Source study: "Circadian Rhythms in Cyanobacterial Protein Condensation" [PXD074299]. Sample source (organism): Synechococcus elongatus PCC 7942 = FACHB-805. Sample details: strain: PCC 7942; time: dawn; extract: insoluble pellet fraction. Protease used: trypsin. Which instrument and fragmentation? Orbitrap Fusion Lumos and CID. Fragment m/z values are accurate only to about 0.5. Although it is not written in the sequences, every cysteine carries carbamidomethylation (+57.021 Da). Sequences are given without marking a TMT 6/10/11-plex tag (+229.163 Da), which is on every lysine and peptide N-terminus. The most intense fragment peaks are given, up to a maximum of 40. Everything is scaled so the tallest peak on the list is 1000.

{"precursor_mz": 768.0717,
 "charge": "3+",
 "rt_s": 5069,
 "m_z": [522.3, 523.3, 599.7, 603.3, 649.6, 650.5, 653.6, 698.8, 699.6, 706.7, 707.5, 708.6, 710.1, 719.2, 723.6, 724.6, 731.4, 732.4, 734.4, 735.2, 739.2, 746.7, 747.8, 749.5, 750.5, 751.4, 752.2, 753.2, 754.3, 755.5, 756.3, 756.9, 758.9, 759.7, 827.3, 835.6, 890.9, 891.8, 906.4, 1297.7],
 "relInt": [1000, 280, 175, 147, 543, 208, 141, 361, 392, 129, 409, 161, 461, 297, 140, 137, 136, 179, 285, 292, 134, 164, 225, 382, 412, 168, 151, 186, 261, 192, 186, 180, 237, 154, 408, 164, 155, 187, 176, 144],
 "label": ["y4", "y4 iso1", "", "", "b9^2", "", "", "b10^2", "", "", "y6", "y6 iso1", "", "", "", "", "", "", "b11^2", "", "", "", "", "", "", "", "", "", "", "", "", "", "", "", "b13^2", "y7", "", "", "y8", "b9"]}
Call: SLPELQDWVVAQGQPSYR
Est. probability: 90%
PTMs: only the fixed ones
Theoretical neutral mass: 2301.1956 Da
Matched intensity: 39%
Backbone bonds with an ion: 6 of 17
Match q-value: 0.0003
Observed mass: 2301.193 Da
Residues the ladder does not order: S1-V9, P15-R18